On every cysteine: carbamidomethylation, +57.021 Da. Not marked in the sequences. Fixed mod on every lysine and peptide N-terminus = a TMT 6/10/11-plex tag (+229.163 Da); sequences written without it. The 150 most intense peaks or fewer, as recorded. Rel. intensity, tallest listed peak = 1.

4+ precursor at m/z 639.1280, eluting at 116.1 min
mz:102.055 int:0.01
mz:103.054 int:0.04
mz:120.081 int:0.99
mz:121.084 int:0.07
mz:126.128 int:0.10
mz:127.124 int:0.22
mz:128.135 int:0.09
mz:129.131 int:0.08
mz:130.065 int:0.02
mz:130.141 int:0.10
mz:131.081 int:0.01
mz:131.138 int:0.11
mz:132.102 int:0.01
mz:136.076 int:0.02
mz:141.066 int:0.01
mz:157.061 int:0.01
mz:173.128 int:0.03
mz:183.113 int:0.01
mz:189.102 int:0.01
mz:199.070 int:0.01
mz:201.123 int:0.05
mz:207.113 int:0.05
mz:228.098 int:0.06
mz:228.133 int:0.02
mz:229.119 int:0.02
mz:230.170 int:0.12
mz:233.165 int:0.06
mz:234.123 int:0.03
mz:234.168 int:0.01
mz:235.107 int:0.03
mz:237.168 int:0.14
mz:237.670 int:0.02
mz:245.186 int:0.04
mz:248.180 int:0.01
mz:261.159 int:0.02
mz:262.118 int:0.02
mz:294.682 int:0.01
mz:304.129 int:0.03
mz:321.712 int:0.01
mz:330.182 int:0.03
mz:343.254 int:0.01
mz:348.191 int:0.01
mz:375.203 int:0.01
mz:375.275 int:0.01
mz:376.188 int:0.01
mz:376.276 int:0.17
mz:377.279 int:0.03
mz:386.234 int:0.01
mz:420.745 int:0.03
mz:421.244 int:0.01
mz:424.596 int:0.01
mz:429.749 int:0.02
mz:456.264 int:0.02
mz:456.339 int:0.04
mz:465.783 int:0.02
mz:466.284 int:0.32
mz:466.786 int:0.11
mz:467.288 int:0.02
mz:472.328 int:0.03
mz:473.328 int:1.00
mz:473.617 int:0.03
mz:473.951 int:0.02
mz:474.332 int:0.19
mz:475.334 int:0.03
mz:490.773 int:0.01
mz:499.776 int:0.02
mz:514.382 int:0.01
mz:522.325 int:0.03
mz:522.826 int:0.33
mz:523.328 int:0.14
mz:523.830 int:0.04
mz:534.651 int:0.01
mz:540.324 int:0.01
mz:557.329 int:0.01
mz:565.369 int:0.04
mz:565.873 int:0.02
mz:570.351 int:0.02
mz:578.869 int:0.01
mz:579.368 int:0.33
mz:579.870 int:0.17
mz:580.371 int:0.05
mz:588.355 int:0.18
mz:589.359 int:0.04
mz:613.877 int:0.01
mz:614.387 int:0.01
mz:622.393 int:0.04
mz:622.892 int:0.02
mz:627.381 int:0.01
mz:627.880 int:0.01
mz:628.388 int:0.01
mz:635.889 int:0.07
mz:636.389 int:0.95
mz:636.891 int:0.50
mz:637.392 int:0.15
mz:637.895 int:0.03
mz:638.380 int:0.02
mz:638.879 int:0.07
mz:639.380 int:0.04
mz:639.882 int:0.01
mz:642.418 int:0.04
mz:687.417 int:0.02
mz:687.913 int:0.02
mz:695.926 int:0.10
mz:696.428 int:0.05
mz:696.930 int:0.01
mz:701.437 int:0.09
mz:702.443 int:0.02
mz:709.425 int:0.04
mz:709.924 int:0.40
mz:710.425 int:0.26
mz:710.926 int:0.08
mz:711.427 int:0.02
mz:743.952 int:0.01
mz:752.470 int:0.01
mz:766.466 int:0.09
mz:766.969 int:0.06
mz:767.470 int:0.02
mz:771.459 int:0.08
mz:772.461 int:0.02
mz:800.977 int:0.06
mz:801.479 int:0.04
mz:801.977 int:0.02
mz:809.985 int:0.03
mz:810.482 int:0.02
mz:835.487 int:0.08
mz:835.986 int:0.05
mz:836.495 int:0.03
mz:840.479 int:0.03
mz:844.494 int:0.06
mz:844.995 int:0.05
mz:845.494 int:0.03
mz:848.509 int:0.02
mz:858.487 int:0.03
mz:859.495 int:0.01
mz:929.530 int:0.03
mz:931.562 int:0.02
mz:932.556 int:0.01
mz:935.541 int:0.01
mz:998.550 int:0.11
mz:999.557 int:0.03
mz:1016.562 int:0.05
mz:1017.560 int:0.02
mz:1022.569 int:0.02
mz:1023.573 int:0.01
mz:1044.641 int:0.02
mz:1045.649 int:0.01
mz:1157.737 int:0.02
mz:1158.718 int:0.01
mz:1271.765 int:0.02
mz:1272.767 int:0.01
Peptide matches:
1) KAGTDLLNFLSSFIDPK: 99%
Elemental formula: C110[13C]12H196N23[15N]3O32; Theoretical neutral mass: 2552.4823 Da; Explained intensity: 82%; Bond coverage: 12 of 16; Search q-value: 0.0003; Protein: Apolipoprotein A-II (APOA2, P81644); Residues: 78-94; Order not fixed by the main ion series: K1-D5
Peaks accounted for:
ion	m/z
y1 +K	376.276
y2 +P	473.328
y2(2+)	237.168
y3 +D	588.355
y3(2+)	294.682
y4 +I	701.437
y5 +F	848.509
y6 +S	935.541
y7 +S	1022.569
b5	931.562
b5(2+)	466.284
b6 +L	1044.641
b6(2+)	522.826
b7 +L	1157.737
b7(2+)	579.368
b8 +N	1271.765
b8(2+)	636.389
b9(2+) +F	709.924
b10(2+) +L	766.466
b11(2+) +S	809.985
y3-H2O	570.351
b8-H2O(2+)	627.381
b8-NH3(2+)	627.880
b11-H2O(2+)	800.977
b12-H2O(2+)	844.494
LS-CO internal	173.128
LS-H2O internal	183.113
LS internal	201.123
SF-CO internal	207.113
LN internal	228.133
DL internal	229.119
FL-CO internal	233.165
NF-CO internal	234.123
SF internal	235.107
FL internal	261.159
NF internal	262.118
FLS-H2O internal	330.182
FLS internal	348.191
LNF internal	375.203
FID internal	376.188
immonium F	120.081
tag ion	230.170
reporter	126.128
reporter	127.124
reporter	128.135
reporter	129.131
reporter	130.141
reporter	131.138
immonium F isotope	121.084
FL-CO internal isotope	234.168
y2(2+) isotope	237.670
y1 isotope	377.279
b5(2+) isotope	466.786
b5(2+) 2nd isotope	467.288
y2 isotope	474.332
y2 2nd isotope	475.334
b6(2+) isotope	523.328
b6(2+) 2nd isotope	523.830
b7(2+) isotope	579.870
b7(2+) 2nd isotope	580.371
y3 isotope	589.359
b8(2+) isotope	636.891
b8(2+) 2nd isotope	637.392
b8(2+) 3rd isotope	637.895
y4 isotope	702.443
b9(2+) isotope	710.425
b9(2+) 2nd isotope	710.926
b9(2+) 3rd isotope	711.427
b10(2+) isotope	766.969
b10(2+) 2nd isotope	767.470
b11-H2O(2+) isotope	801.479
b11-H2O(2+) 2nd isotope	801.977
b11(2+) isotope	810.482
b12-H2O(2+) isotope	844.995
b12-H2O(2+) 2nd isotope	845.494
y7 isotope	1023.573
b6 isotope	1045.649
b8 isotope	1272.767

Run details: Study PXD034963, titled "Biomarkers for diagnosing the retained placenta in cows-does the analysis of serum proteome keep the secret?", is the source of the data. Sample species: Bos taurus. The study asked whether the serum proteome of dairy cows reveals biomarkers of retained placenta. Serum collected 12-24 h after calving from 9 cows with retained placenta and 6 with physiologic puerperium was compared by TMT-labelled LC-MS/MS, with each run holding five samples plus a pooled internal standard. Cleavage enzyme: trypsin. The spectra were recorded on Q Exactive.